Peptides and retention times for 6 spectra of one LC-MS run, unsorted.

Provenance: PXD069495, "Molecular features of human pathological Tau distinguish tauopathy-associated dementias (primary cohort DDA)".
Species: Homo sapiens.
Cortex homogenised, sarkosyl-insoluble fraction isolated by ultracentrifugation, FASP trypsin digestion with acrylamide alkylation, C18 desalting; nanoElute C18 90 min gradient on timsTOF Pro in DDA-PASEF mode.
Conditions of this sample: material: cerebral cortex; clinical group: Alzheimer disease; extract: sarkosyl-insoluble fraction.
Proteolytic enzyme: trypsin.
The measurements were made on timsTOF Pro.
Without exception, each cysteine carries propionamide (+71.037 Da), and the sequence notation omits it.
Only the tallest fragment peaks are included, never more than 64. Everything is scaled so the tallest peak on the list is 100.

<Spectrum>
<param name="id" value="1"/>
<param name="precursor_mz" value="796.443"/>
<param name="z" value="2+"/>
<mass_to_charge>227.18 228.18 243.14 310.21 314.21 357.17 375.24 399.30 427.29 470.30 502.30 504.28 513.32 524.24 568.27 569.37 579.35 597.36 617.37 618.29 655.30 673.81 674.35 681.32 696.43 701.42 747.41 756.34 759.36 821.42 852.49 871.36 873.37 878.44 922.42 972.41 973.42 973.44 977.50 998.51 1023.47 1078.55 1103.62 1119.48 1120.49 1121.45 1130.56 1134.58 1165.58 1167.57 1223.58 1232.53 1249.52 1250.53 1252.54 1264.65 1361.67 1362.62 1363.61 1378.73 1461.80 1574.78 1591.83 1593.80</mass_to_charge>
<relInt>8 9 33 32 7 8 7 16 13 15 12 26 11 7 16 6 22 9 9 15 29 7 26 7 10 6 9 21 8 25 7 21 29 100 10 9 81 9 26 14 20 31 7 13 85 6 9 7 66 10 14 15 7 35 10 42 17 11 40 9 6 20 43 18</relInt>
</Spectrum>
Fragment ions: {"y4": 502.30, "y6": 674.35, "y7": 821.42, "y8": 878.44, "y9": 977.50, "y10": 1078.55, "y11": 1165.58, "y12": 1264.65, "b4": 427.29, "b3-H2O": 310.21, "b6-H2O": 597.36, "b7-H2O": 696.43, "a4": 399.30, "TIV internal": 314.21}
Candidate peptides:
1) LTIVSTVGFGDQINK (very high, 99%)
RT: 70.4 min

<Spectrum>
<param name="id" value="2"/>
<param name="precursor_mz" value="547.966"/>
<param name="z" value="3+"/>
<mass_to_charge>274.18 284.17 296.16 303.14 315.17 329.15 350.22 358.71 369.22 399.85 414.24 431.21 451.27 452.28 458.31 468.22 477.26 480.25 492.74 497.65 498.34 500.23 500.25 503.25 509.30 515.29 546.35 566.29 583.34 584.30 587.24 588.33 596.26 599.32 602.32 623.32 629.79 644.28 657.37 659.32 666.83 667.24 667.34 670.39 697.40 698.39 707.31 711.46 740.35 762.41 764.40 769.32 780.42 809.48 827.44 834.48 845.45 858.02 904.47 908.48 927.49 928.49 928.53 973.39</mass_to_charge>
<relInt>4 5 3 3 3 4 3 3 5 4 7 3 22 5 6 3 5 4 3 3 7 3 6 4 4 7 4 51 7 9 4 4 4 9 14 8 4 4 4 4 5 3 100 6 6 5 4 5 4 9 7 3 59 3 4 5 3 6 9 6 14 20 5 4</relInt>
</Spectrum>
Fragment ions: {"y3": 451.27, "y4": 566.29, "y5": 667.34, "y6": 780.42, "y7": 927.49, "b5": 515.29, "b6": 602.32, "y6-H2O": 762.41, "b3-H2O": 284.17, "b6-H2O": 584.30, "b7-H2O": 697.40, "b8-NH3": 845.45, "a3": 274.18, "NSL internal": 315.17, "LVNS internal": 414.24}
Candidate peptides:
1) STLVNSLFLTDLYR (very high, 99%)
RT: 95.9 min

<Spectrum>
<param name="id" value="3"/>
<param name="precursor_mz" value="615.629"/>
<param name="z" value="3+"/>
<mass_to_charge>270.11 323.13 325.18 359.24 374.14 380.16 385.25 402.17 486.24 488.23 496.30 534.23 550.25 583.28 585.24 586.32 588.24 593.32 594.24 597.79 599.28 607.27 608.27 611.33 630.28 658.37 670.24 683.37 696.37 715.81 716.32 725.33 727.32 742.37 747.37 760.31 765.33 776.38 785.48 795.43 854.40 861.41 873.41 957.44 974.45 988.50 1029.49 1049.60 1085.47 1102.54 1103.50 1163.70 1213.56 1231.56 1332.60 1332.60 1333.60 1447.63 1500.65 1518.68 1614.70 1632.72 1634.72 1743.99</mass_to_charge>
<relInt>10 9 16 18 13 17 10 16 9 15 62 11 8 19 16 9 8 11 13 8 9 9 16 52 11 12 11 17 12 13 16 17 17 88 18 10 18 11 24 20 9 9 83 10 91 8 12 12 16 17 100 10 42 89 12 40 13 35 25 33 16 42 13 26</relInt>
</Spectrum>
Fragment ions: {"y3": 359.24, "y4": 496.30, "y5": 611.33, "y7": 873.41, "y8": 974.45, "y10": 1231.56, "y11": 1332.60, "y12": 1447.63, "y13": 1518.68, "y14": 1632.72, "b7": 742.37, "b10": 1103.50, "y5-H2O": 593.32, "y10-H2O": 1213.56, "y10-H2O 2+": 607.27, "y12-NH3 2+": 715.81, "y13-H2O": 1500.65, "y14-H2O": 1614.70, "b8-NH3": 854.40, "NADT internal": 402.17, "y11 isotope": 1333.60}
Candidate peptides:
1) VLNADTQETMMDHALR (very high, 99%)
RT: 49.1 min

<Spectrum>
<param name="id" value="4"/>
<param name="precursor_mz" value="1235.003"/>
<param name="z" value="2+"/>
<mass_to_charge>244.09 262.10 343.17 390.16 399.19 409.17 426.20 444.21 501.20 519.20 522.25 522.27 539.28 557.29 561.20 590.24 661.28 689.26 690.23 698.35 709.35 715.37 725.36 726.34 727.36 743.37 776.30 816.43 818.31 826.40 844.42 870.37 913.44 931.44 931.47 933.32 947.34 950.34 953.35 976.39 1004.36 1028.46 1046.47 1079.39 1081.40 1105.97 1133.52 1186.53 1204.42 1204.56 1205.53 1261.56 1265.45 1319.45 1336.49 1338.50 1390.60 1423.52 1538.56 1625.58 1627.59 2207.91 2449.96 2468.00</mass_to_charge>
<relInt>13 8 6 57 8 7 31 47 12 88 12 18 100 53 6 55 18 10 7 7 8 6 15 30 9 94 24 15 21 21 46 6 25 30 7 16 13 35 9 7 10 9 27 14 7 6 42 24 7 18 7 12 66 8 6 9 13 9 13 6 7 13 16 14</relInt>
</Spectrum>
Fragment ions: {"y2": 262.10, "y4": 390.16, "y5": 519.20, "y6": 590.24, "y7": 661.28, "y8": 776.30, "y9": 950.34, "y10": 1079.39, "y12": 1265.45, "y13": 1336.49, "y14": 1423.52, "y15": 1538.56, "y16": 1625.58, "b3": 343.17, "b4": 444.21, "b5": 557.29, "b6": 743.37, "b7": 844.42, "b8": 931.44, "b9": 1046.47, "b10": 1133.52, "b11": 1204.56, "b12": 1261.56, "b13": 1390.60, "b21": 2207.91, "y2-H2O": 244.09, "y5-H2O": 501.20, "y9-NH3": 933.32, "y13-NH3": 1319.45, "b4-H2O": 426.20, "b5-H2O": 539.28, "b6-H2O": 725.36, "b6-NH3": 726.34, "b7-H2O": 826.40, "b8-H2O": 913.44, "b9-H2O": 1028.46, "b11-H2O": 1186.53, "a7": 816.43}
Candidate peptides:
1) DNLTLWTSDSAGEECDAAEGAEN (very high, 99%)
RT: 74.3 min

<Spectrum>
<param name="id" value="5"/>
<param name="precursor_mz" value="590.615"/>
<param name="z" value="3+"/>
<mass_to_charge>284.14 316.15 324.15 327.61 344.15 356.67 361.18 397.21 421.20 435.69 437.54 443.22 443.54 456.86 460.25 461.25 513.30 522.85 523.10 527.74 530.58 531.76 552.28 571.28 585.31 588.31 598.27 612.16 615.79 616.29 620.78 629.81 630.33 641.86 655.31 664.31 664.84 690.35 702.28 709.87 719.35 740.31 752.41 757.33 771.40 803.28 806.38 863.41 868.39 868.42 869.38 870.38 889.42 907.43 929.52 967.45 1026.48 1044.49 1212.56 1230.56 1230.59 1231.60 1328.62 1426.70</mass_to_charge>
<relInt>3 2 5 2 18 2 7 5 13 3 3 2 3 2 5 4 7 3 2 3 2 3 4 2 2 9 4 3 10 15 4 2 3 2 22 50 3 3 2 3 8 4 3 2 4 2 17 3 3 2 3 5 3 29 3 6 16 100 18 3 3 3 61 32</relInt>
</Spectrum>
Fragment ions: {"y3": 361.18, "y4": 460.25, "y5": 588.31, "y6": 719.35, "y7": 806.38, "y8": 907.43, "y9": 1044.49, "y10": 1230.56, "y10 2+": 615.79, "y11 2+": 664.31, "y12": 1426.70, "b3": 344.15, "b4": 443.22, "b7": 863.41, "y5-NH3": 571.28, "y8-H2O": 889.42, "y9-H2O": 1026.48, "y10-H2O": 1212.56, "y11-H2O 2+": 655.31, "a3": 316.15, "PWH internal": 421.20, "y10 2+ isotope": 616.29}
Candidate peptides:
1) DDIVPWHTSMQVADR (very high, 99%)
RT: 61.8 min

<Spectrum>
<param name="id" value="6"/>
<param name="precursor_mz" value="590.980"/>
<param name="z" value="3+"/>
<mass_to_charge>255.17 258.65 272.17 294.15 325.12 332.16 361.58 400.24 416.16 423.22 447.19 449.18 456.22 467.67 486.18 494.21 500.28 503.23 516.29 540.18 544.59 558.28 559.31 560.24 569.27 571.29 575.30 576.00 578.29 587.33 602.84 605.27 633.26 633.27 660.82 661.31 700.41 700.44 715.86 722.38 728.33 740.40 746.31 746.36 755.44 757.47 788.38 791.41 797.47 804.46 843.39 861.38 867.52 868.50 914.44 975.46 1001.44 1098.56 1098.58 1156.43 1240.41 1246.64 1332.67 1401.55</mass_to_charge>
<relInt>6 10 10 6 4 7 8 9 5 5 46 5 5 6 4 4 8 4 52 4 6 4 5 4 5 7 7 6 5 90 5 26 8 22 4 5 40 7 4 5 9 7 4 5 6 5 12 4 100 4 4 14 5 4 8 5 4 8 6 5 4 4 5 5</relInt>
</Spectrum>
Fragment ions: {"y2": 272.17, "y4": 516.29, "y4 2+": 258.65, "y5": 587.33, "y6": 700.41, "y7": 797.47, "y9": 1098.58, "y11": 1332.67, "b7": 788.38, "PSF internal": 332.16, "PSFD internal": 447.19, "FDW internal": 449.18}
Candidate peptides:
1) IDIPSFDWPIAPFPR (very high, 99%)
RT: 99.8 min